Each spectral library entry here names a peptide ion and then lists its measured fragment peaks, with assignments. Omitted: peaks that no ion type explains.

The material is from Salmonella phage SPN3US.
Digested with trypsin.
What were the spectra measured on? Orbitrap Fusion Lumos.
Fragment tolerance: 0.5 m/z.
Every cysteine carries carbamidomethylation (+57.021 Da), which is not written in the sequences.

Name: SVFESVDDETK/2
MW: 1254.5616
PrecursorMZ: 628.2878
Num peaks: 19
120.2 53 immonium F
129.1 24 y1-H2O
147.1 10 y1
159.1 100 a2
187.1 39 b2
231.1 6 y2-NH3
248.1 13 y2
334.2 10 b3
359.1 7 y3-H2O
377.3 8 y3
492.2 13 y4
607.2 21 y5
619.4 20 parent-H2O++
706.3 13 y6
793.2 62 y7
794.1 8 y7 isotope
904.3 11 y8-H2O
922.3 30 y8
1069.4 41 y9
Confidence in the match: confident

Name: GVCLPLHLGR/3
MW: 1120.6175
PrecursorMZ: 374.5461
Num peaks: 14
129.2 100 a2
157.2 12 b2
232.2 9 y2
241.7 32 y4++
298.2 9 y5++
317.2 4 b3
345.2 20 y3
346.7 41 y6++
403.2 3 y7++
482.2 39 y4
595.3 19 y5
596.3 4 y5 isotope
692.4 82 y6
693.3 20 y6 isotope
Confidence in the match: confident

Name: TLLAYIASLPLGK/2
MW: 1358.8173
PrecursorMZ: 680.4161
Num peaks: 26
136.2 11 immonium Y
187.2 75 a2
204.2 13 y2
215.2 76 b2
310.3 6 b3-H2O
317.2 4 y3
328.3 35 b3
371.2 3 a4
381.3 7 b4-H2O
396.3 9 y4-H2O
399.3 19 b4
414.3 100 y4
415.3 3 y4 isotope
527.4 11 y5
534.3 6 a5
544.3 10 b5-H2O
562.3 8 b5
614.4 22 y6
615.3 4 y6 isotope
685.4 50 y7
686.4 3 y7 isotope
798.4 38 y8
961.5 37 y9
962.4 4 y9 isotope
1032.5 34 y10
1145.6 18 y11
Confidence in the match: confident